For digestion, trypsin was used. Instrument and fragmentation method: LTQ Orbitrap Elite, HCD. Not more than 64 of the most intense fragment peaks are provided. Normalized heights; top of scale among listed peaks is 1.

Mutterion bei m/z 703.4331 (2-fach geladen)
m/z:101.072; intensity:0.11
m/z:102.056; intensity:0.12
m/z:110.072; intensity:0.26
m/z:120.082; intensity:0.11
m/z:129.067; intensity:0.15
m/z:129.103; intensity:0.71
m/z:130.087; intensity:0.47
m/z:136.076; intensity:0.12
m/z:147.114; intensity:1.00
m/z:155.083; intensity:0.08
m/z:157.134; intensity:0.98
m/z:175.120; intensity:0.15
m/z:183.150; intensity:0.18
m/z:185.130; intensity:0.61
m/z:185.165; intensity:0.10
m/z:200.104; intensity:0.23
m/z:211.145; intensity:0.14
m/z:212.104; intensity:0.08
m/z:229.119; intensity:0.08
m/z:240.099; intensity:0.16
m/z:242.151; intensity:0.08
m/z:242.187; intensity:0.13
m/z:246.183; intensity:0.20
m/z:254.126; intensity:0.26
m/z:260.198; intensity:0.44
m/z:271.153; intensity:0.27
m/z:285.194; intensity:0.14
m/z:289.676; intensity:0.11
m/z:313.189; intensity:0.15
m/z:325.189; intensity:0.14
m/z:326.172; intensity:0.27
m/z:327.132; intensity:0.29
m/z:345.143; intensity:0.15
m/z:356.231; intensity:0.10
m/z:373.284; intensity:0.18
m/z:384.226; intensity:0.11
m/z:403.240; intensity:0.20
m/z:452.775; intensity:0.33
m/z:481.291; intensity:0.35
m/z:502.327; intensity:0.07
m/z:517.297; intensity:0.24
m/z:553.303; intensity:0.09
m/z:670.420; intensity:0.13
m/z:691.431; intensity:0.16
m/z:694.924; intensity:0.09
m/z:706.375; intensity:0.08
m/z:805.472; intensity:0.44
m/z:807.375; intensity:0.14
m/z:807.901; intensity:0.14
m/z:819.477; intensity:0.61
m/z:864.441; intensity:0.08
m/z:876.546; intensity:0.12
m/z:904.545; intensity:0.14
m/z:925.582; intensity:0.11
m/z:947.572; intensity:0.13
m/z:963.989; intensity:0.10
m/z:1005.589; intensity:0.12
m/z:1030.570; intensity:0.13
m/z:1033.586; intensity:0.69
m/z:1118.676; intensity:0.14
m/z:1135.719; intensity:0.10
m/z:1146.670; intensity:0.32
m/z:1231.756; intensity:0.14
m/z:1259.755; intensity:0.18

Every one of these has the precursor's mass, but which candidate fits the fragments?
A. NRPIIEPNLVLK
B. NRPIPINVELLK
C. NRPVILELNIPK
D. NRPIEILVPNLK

B fits best.

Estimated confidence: 99%
Labelled peaks: 102.06 imm. E, 129.10 y(1)-H2O, 130.09 y(1)-NH3, 147.11 y(1), 183.15 int PI-CO, 211.15 int PI, 229.12 int VE, 242.19 y(2)-H2O, 254.13 b(2)-NH3, 260.20 y(2), 271.15 b(2), 325.19 int PIN, 373.28 y(3), 403.24 b(7)^2, 452.78 b(8)^2, 481.29 b(4), 502.33 y(4), 517.30 b(9)^2, 553.30 int PINVE, 691.43 b(6), 694.92 precursor-NH3^2, 805.47 b(7), 876.55 a(8), 904.55 b(8), 925.58 y(8), 1005.59 a(9), 1033.59 b(9), 1118.68 a(10), 1135.72 y(10), 1146.67 b(10), 1231.76 a(11), 1259.76 b(11)